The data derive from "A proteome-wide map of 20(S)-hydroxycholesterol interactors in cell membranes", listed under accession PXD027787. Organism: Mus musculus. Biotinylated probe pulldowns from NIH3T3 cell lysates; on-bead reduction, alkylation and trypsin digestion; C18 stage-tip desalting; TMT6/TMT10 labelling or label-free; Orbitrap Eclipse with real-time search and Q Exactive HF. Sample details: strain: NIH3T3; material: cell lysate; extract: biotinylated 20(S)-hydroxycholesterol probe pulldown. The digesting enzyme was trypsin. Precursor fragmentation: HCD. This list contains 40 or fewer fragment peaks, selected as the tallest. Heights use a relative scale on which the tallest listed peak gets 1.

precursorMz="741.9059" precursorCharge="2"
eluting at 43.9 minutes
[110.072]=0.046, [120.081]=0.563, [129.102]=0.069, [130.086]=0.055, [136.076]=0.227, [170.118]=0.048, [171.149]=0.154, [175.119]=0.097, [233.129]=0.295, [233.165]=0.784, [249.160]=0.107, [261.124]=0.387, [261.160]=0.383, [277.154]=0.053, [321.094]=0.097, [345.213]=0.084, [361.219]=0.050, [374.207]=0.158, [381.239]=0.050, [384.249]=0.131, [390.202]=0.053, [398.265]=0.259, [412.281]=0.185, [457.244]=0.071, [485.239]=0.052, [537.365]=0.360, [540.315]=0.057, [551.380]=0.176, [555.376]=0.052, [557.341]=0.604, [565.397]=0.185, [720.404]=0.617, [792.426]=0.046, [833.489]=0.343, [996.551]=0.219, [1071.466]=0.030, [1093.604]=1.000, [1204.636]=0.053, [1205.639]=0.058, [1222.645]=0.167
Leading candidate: FLEPYIYPVVSR, probability 99%
Formula: C73H107N15O18
Precursor error: +3.6 ppm
Intensity explained: 74%
Backbone bonds with an ion: 8 of 11
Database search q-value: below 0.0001
Observed mass: 1481.797 Da
Residues whose order the peaks leave open: F1-L2, P8-V9, V10-S11
Peak identities:
1093.604: y9
233.165: a2
720.404: y6
557.341: y5
120.081: immonium F
261.124: internal PY
261.160: b2
833.489: y7
233.129: internal PY-CO
136.076: immonium Y
996.551: y8
1222.645: y10
374.207: internal PYI
249.160: internal YI-CO
175.119: y1
1205.639: y10-H2O M+1
540.315: y5-NH3
1204.636: y10-H2O
390.202: b3
277.154: internal YI
361.219: y3